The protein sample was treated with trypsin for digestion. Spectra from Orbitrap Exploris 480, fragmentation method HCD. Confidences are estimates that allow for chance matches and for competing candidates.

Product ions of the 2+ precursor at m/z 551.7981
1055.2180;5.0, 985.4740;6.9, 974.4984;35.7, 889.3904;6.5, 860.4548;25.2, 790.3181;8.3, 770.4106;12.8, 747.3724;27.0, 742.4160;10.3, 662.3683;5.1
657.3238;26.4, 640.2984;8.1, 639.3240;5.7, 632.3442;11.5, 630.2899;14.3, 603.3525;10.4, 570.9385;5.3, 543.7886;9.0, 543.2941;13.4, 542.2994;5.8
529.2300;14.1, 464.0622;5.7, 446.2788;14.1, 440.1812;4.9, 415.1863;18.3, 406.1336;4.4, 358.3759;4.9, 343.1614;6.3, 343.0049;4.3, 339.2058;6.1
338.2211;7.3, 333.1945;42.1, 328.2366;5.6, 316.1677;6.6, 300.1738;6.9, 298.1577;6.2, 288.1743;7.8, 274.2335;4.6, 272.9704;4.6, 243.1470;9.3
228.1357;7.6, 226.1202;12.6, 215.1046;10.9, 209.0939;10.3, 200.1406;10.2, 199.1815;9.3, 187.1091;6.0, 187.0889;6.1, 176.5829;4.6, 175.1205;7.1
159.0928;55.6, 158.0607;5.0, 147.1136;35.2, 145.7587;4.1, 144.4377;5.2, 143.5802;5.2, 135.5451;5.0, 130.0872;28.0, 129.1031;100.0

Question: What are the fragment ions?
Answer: y1-H2O = 129.1031, y1-NH3 = 130.0872, y1 = 147.1136, W immonium = 159.0928, NL-CO internal = 200.1406, b2-NH3 = 226.1202, NL internal = 228.1357, b2 = 243.1470, IW internal = 300.1738, y2-NH3 = 316.1677, a3 = 328.2366, y2 = 333.1945, b3-H2O = 338.2211, b3-NH3 = 339.2058, NLD internal = 343.1614, LDAD internal = 415.1863, y3 = 446.2788, b5 = 542.2994, prec-NH3^2+ = 543.2941, y5 = 632.3442, b6-NH3 = 640.2984, b6 = 657.3238, a7 = 742.4160, y6 = 747.3724, b7 = 770.4106, y7 = 860.4548, y8 = 974.4984

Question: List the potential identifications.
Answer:
- KNLDADIWK (prob. 99%)

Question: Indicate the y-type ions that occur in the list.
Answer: y1, y2, y3, y5, y6, y7 and y8.

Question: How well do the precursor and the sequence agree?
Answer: Theoretical m/z = 551.7982, thus error = -0.2 ppm.

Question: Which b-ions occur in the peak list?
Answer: b2, b5, b6 and b7.

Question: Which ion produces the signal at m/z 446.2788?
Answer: Peak m/z 446.2788 -> y3: the last 3 residues (IWK), charge 1+.